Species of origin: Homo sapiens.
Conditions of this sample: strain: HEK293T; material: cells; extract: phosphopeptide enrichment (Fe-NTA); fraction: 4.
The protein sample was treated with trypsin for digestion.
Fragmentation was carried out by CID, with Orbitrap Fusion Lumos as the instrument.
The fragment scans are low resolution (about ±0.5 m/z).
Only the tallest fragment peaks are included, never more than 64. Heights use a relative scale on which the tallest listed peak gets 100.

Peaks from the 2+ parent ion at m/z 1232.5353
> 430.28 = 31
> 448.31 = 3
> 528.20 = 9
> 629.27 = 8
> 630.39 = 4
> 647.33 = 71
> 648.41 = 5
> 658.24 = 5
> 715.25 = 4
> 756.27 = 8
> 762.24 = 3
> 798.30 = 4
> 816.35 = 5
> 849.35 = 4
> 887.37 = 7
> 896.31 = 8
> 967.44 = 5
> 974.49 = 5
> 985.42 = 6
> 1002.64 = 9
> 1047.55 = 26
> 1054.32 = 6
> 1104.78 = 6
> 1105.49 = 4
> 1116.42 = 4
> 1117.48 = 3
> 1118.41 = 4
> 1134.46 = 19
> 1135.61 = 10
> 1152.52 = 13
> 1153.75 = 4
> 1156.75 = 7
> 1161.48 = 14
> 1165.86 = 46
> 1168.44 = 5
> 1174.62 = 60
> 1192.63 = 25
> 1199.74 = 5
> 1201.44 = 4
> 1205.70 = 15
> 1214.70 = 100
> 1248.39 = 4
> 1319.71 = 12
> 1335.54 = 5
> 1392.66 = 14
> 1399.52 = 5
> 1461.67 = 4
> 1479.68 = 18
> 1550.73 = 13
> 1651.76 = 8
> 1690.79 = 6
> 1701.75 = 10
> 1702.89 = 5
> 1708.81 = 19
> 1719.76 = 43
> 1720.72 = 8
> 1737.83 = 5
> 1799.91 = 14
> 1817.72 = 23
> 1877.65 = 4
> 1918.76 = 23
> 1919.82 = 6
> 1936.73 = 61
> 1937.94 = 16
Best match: [+229.1629]-MS[+79.9663]PMGTASGSNSPTSDSASVQR
Chance of being right: 0.99
Calculated monoisotopic mass: 2463.0610 Da | Precursor mass error: -2.0 ppm | Explained intensity: 54% | Bonds covered: 12 of 21 | Protein match: AN1-type zinc finger protein 5 (ZFAND5, O76080) | Precursor neutral mass: 2463.056 Da | Order not fixed by the main ion series: M1-S2, P3-M4, S10-N11, P13-T14, S17-R22
Annotation: {"b2-H3PO4": 430.28, "b2": 528.20, "y6-H2O": 629.27, "y6": 647.33, "y6 isotope": 648.41, "b4-H3PO4": 658.24, "b5-H3PO4": 715.25, "b4": 756.27, "y7": 762.24, "b6-H3PO4": 816.35, "y8": 849.35, "b7-H3PO4": 887.37, "b6-H2O": 896.31, "b7-H2O": 967.44, "b8-H3PO4": 974.49, "b7": 985.42, "y10": 1047.55, "b8-H2O": 1054.32, "b10-H3PO4": 1118.41, "y11": 1134.46, "y11 isotope": 1135.61, "b12-H3PO4": 1319.71, "y13": 1335.54, "y14": 1392.66, "b12-H2O": 1399.52, "y15-H2O": 1461.67, "y15": 1479.68, "y16": 1550.73, "y17": 1651.76, "y18-H2O": 1690.79, "y18": 1708.81, "b16-H3PO4": 1719.76, "b16-H3PO4 isotope": 1720.72, "b16": 1817.72, "y20": 1936.73}